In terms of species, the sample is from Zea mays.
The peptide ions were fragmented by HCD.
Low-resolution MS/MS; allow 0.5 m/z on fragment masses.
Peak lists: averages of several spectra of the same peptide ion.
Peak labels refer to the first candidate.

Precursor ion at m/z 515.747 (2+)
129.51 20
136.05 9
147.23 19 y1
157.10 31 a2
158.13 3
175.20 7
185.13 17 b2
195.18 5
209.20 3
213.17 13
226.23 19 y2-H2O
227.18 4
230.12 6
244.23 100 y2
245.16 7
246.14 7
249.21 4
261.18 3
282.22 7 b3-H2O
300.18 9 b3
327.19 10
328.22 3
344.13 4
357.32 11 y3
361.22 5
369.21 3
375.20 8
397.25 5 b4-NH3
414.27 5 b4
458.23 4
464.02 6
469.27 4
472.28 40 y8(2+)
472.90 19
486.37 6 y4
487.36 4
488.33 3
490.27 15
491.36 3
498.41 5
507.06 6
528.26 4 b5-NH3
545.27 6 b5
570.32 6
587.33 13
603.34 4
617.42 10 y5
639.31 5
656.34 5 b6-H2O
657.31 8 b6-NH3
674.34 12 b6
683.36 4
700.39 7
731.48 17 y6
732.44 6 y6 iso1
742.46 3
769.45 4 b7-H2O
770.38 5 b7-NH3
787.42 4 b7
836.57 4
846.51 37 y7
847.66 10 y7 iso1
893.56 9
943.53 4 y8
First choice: SPDNMEIPK
Certainty: confident
Matched intensity: 62%; Cleavages seen: 8 of 8; Order not fixed by the main ion series: none